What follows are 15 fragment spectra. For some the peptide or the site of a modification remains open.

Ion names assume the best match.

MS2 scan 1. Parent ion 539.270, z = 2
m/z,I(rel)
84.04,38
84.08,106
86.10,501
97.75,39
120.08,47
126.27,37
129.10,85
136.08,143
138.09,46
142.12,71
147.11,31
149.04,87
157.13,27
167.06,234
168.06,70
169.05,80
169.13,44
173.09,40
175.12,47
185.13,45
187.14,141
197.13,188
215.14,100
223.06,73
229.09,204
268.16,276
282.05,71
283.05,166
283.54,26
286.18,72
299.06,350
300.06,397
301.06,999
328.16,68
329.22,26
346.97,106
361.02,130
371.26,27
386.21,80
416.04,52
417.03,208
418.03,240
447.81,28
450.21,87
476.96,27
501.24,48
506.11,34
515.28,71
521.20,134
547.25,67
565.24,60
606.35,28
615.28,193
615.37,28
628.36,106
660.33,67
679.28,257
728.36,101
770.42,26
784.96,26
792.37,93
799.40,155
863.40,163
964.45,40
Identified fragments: 175.12 y1, 450.21 y4, 565.24 y5, 679.28 y6, 792.37 y7, 863.40 y8, 964.45 y9, 215.14 b2, 286.18 b3, 386.21 y4-CH4SO, 501.24 y5-CH4SO, 615.28 y6-CH4SO, 799.40 y8-CH4SO, 197.13 b2-H2O, 268.16 b3-H2O, 187.14 a2, 86.10 imm L/I
Top candidate: LTALNN[Deamidated]GM[Oxidation]AR, 0.98
Formula: C43H76N14O16S | Calculated monoisotopic mass: 1076.5284 Da | Intensity explained: 33% | Bonds covered: 7 of 9 | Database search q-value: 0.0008 | Order not fixed by the main ion series: G7-A9

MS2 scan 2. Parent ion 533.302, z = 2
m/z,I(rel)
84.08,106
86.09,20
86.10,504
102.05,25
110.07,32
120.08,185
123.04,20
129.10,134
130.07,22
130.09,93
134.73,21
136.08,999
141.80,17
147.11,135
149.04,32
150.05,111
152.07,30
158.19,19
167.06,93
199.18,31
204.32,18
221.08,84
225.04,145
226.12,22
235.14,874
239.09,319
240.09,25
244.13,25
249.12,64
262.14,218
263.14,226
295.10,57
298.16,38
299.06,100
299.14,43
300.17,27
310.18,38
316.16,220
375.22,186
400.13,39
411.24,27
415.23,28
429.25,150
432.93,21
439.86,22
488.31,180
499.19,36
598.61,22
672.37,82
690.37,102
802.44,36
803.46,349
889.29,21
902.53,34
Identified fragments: 147.11 y1, 262.14 y2, 375.22 y3, 488.31 y4, 690.37 y5, 803.46 y6, 902.53 y7, 263.14 b2, 129.10 y1-H2O, 130.09 y1-NH3, 244.13 y2-H2O, 672.37 y5-H2O, 235.14 a2, 316.16 LW[Oxidation] internal, 415.23 VLW[Oxidation] internal, 429.25 LW[Oxidation]L internal, 84.08 imm K-NH3, 86.10 imm L/I, 136.08 imm Y
Top candidate: YVLW[Oxidation]LIDK, 0.45 or YVLW[Oxidation]IIDK, 0.45
Leucine and isoleucine cannot be told apart here.

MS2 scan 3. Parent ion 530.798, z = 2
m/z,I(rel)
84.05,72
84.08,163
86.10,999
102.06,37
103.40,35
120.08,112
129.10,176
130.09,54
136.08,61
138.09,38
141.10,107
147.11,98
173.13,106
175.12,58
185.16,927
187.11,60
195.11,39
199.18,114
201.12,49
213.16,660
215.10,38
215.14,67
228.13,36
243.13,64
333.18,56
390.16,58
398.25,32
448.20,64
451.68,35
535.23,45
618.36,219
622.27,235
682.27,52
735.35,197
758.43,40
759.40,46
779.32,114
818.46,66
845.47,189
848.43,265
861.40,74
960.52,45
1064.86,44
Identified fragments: 147.11 y1, 333.18 y3, 448.20 y4, 535.23 y5, 622.27 y6, 735.35 y7, 848.43 y8, 213.16 b2, 129.10 y1-H2O, 130.09 y1-NH3, 185.16 a2, 173.13 LS-CO internal, 201.12 LS internal, 84.05 imm E-H2O, 84.08 imm K-NH3, 86.10 imm L/I, 102.06 imm E
Top candidate: VIILSSN[Deamidated]GEK, 0.99
Formula: C46H81N11O17 | Calculated monoisotopic mass: 1059.5812 Da | Intensity explained: 70% | Bonds covered: 7 of 9 | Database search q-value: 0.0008 | Order not fixed by the main ion series: V1-I2, G8-E9

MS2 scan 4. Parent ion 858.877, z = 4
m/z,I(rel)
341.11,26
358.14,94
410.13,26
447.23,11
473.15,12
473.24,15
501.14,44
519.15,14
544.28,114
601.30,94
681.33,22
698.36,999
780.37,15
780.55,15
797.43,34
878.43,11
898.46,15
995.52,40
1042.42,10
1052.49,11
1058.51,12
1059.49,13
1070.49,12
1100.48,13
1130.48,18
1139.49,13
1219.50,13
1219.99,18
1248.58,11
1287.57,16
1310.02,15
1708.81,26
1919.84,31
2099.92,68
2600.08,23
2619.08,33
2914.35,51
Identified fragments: 447.23 y4, 544.28 y5, 601.30 y6, 698.36 y7, 797.43 y8, 898.46 y9, 995.52 y10, 2914.35 y27, 519.15 b5, 1219.50 b22++, 681.33 y7-NH3, 341.11 b4-H2O, 501.14 b5-H2O, 1130.48 b21-H2O++, 2619.08 b24-NH3, 1310.02 b24-NH3++, 473.24 PFLD internal
Top candidate: EN[Deamidated]GGC[Carbamidomethyl]PFLDADKDGVLDKDDDC[Carbamidomethyl]PTVPGPASNR, 0.80

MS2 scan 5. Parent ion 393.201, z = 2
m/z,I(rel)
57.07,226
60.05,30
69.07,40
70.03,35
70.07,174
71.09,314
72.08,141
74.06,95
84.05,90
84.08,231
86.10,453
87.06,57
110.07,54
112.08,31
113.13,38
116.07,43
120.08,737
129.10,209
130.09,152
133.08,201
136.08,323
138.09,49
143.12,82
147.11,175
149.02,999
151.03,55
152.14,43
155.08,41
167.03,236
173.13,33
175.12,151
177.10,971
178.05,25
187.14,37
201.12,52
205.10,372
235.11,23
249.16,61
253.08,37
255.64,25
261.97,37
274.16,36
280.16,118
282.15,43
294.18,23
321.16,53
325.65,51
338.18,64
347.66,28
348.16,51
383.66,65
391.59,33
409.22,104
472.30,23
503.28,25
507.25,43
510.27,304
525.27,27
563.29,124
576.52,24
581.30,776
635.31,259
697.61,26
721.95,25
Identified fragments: 175.12 y1, 338.18 y2, 409.22 y3, 510.27 y4, 255.64 y4++, 581.30 y5, 205.10 b2, 321.16 y2-NH3, 563.29 y5-H2O, 282.15 y5-H2O++, 177.10 a2, 235.11 AY internal, 74.06 imm T, 120.08 imm F, 136.08 imm Y
Top candidate: GFATAYR, 0.98
Formula: C36H52N10O10 | Calculated monoisotopic mass: 784.3868 Da | Intensity explained: 44% | Bonds covered: 5 of 6 | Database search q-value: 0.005 | Order not fixed by the main ion series: G1-F2

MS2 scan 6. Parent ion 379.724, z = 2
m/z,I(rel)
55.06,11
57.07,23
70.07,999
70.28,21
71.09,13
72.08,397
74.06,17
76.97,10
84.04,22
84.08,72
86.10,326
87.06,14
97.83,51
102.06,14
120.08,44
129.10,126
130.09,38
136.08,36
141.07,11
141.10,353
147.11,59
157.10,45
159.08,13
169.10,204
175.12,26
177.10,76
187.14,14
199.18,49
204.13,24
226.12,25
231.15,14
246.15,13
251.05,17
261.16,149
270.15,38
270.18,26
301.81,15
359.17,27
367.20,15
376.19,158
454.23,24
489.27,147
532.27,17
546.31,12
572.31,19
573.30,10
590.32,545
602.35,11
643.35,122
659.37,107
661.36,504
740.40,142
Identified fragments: 147.11 y1, 261.16 y2, 376.19 y3, 489.27 y4, 602.35 y5, 659.37 y6, 157.10 b2, 270.18 b3, 130.09 y1-NH3, 129.10 a2, 72.08 imm V, 84.08 imm K-NH3, 86.10 imm L/I, 87.06 imm N
Top candidate: VGLIN[Deamidated]NK, 0.98
Formula: C33H59N9O11 | Calculated monoisotopic mass: 757.4334 Da | Intensity explained: 32% | Bonds covered: 6 of 6 | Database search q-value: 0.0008 | Order not fixed by the main ion series: none

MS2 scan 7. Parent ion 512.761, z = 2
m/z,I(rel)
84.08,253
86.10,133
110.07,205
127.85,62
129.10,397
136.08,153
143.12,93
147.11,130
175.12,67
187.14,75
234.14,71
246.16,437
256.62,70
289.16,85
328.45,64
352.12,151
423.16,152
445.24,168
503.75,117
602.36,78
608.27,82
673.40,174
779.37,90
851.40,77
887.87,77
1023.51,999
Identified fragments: 175.12 y1, 246.16 y2, 602.36 y5, 673.40 y6, 352.12 b3, 423.16 b4, 779.37 b7, 503.75 p-H2O++, 84.08 imm K-NH3, 86.10 imm L/I, 110.07 imm H
Top candidate: [Formyl]-GEHALKDAR, 0.80

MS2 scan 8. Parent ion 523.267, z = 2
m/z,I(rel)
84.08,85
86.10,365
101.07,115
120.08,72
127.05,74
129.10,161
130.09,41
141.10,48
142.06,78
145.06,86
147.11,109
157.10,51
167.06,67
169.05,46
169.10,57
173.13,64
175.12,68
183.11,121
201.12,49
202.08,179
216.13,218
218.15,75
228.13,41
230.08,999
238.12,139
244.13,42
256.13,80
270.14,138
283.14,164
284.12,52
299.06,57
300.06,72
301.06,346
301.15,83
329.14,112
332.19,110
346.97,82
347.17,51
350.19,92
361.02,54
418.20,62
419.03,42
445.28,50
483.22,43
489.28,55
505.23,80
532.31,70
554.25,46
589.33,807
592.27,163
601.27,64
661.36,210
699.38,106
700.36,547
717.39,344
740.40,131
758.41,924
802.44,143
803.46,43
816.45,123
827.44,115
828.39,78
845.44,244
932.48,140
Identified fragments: 147.11 y1, 218.15 y2, 332.19 y3, 445.28 y4, 532.31 y5, 589.33 y6, 717.39 y7, 816.45 y8, 230.08 b2, 329.14 b3, 129.10 y1-H2O, 130.09 y1-NH3, 201.12 y2-NH3, 699.38 y7-H2O, 700.36 y7-NH3, 350.19 y7-H2O++, 145.06 a1, 202.08 a2, 301.15 a3, 157.10 GV internal, 228.13 VQ internal, 84.08 imm K-NH3, 86.10 imm L/I, 101.07 imm Q
Top candidate: D[Carbamidomethyl]GVQGSLNAK, 0.40 or [Carbamidomethyl]-DGVQGSLNAK, 0.35
Too few site-determining ions to place the modification firmly.

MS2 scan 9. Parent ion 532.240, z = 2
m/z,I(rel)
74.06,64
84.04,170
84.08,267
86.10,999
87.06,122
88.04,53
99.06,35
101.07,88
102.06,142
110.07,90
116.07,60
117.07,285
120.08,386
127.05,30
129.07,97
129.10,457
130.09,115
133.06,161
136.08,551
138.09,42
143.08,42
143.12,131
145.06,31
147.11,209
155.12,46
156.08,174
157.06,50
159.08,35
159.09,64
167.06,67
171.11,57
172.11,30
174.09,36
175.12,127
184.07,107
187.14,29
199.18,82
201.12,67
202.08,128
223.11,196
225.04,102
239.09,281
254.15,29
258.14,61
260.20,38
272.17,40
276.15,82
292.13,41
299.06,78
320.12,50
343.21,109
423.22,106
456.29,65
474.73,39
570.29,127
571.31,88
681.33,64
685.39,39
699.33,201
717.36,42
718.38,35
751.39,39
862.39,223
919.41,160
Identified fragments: 147.11 y1, 276.15 y2, 423.22 y3, 570.29 y4, 699.33 y5, 862.39 y6, 919.41 y7, 145.06 b1, 202.08 b2, 129.10 y1-H2O, 130.09 y1-NH3, 258.14 y2-H2O, 681.33 y5-H2O, 184.07 b2-H2O, 117.07 a1, 174.09 a2, 84.04 imm E-H2O, 84.08 imm K-NH3, 102.06 imm E, 120.08 imm F, 136.08 imm Y
Top candidate: [Carbamidomethyl]-SGYEFFEK, 0.85
Formula: C50H66N10O16 | Calculated monoisotopic mass: 1062.4658 Da | Intensity explained: 48% | Bonds covered: 7 of 7 | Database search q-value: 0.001 | Order not fixed by the main ion series: none

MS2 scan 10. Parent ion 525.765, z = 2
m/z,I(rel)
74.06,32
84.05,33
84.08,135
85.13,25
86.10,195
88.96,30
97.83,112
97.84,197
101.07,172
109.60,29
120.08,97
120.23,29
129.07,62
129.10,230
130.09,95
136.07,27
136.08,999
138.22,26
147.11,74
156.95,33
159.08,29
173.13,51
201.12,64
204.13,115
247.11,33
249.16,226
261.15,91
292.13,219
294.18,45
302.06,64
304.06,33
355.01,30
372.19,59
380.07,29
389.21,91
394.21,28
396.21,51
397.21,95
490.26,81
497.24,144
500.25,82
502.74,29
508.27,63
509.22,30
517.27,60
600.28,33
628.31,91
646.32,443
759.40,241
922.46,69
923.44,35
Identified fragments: none made
Top candidate: no reliable match

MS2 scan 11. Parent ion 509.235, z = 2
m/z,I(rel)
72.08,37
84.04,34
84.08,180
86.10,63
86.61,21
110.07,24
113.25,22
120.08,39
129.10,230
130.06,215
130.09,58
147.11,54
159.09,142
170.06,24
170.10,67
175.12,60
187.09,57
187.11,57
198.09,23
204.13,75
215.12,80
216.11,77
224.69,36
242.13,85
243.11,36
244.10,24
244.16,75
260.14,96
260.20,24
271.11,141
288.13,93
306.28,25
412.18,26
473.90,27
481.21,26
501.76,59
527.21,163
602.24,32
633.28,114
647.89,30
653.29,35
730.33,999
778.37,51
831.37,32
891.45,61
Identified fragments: 147.11 y1, 204.13 y2, 633.28 y6, 730.33 y7, 288.13 b2, 129.10 y1-H2O, 130.09 y1-NH3, 187.11 y2-NH3, 260.14 a2, 412.18 PGEQ internal, 527.21 PGEQN[Deamidated] internal, 84.04 imm E-H2O, 84.08 imm K-NH3, 159.09 imm W
Top candidate: WTPGEQN[Deamidated]GK, 0.98
Formula: C44H64N12O16 | Calculated monoisotopic mass: 1016.4563 Da | Intensity explained: 59% | Bonds covered: 4 of 8 | Order not fixed by the main ion series: W1-T2, G4-N7

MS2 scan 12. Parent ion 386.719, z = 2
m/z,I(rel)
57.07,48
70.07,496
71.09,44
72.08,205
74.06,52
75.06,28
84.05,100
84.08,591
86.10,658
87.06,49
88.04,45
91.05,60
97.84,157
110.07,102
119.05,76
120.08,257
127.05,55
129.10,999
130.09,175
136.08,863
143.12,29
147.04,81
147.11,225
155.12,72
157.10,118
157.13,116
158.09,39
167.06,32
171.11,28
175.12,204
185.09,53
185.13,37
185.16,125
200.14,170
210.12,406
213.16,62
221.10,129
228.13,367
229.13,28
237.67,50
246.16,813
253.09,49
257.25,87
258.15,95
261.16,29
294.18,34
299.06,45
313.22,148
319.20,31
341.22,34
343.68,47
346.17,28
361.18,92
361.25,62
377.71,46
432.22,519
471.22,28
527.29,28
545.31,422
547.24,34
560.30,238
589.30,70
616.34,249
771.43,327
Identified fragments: 175.12 y1, 246.16 y2, 361.18 y3, 432.22 y4, 545.31 y5, 616.34 y6, 157.10 b1, 228.13 b2, 341.22 b3, 158.09 y1-NH3, 229.13 y2-NH3, 210.12 b2-H2O, 129.10 a1, 200.14 a2, 313.22 a3, 377.71 p-H2O++, 157.13 AI-CO internal, 185.13 AI internal, 84.08 imm K-NH3, 86.10 imm L/I, 88.04 imm D
Top candidate: [Formyl]-KAIADAR, 0.50 or K[Formyl]AIADAR, 0.40
Too few site-determining ions to place the modification firmly.

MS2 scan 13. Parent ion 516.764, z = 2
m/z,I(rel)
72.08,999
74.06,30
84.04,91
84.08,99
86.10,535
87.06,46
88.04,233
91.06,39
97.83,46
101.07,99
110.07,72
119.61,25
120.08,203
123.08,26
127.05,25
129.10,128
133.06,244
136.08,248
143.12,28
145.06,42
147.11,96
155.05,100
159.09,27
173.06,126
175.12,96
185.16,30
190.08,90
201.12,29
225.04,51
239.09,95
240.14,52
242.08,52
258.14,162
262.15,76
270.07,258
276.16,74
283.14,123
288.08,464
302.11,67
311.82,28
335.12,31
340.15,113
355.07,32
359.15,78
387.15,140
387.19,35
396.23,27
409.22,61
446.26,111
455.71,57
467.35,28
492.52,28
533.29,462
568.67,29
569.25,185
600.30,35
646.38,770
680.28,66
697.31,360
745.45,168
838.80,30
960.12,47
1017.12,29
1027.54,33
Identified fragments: 147.11 y1, 276.16 y2, 446.26 y4, 533.29 y5, 646.38 y6, 745.45 y7, 173.06 b2, 288.08 b3, 387.15 b4, 129.10 y1-H2O, 258.14 y2-H2O, 155.05 b2-H2O, 270.07 b3-H2O, 145.06 a2, 359.15 a4, 201.12 IS internal, 72.08 imm V, 84.04 imm E-H2O, 84.08 imm K-NH3, 86.10 imm L/I, 88.04 imm D
Top candidate: [Formyl]-GSDVISGLEK, 0.70 or GS[Formyl]DVISGLEK, 0.20
Too few site-determining ions to place the modification firmly.

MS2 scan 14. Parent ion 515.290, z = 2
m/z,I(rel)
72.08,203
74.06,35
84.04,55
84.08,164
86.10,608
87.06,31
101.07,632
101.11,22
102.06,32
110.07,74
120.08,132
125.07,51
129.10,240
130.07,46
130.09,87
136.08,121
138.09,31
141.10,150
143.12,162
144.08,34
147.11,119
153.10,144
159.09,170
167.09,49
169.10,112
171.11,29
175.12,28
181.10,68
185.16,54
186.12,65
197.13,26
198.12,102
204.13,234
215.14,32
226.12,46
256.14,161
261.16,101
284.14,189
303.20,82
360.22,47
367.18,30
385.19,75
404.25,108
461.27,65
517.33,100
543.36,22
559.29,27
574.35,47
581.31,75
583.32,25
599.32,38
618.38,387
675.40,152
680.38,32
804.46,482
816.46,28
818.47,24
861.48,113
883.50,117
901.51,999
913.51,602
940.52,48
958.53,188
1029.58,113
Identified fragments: 147.11 y1, 204.13 y2, 303.20 y3, 404.25 y4, 517.33 y5, 618.38 y6, 804.46 y7, 901.51 y8, 226.12 b2, 129.10 y1-H2O, 130.09 y1-NH3, 186.12 y2-H2O, 883.50 y8-H2O, 101.07 a1, 198.12 a2, 1029.58 p, 197.13 TL-H2O internal, 215.14 TL internal, 256.14 PW-CO internal, 284.14 PW internal, 367.18 PWT-H2O internal, 385.19 PWT internal, 599.32 PWTLT internal, 72.08 imm V, 74.06 imm T, 84.08 imm K-NH3, 86.10 imm L/I, 101.11 imm K, 159.09 imm W
Top candidate: [Carbamidomethyl]-APWTLTVGK, 0.70

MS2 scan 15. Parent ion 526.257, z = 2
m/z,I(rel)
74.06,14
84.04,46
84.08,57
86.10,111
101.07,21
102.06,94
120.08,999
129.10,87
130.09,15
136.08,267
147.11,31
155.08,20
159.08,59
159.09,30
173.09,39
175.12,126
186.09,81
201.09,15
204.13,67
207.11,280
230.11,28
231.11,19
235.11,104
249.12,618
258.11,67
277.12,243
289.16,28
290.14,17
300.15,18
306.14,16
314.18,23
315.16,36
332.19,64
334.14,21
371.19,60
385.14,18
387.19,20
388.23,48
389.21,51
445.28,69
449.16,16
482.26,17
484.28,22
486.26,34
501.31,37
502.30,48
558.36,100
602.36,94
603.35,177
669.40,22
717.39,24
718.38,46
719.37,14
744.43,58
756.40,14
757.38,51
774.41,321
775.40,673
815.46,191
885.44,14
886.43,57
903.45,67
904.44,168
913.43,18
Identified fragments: 175.12 y1, 290.14 y2, 389.21 y3, 502.30 y4, 603.35 y5, 718.38 y6, 775.40 y7, 904.44 y8, 277.12 b2, 334.14 b3, 449.16 b4, 757.38 y7-H2O, 886.43 y8-H2O, 249.12 a2, 306.14 a3, 387.19 GDTL internal, 74.06 imm T, 84.04 imm E-H2O, 86.10 imm L/I, 102.06 imm E, 120.08 imm F
Top candidate: FEGDTLVN[Deamidated]R, 0.95
Formula: C45H70N12O17 | Calculated monoisotopic mass: 1050.4982 Da | Intensity explained: 57% | Bonds covered: 8 of 8 | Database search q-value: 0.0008 | Order not fixed by the main ion series: none

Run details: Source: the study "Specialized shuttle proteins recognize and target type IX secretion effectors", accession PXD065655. The biological source of the sample is Flavobacterium johnsoniae. Protease used: trypsin. The peptides were measured on Q Exactive Plus. Peaks come from MaxQuant's processed lists, in which most multiply charged fragments are given as 1+.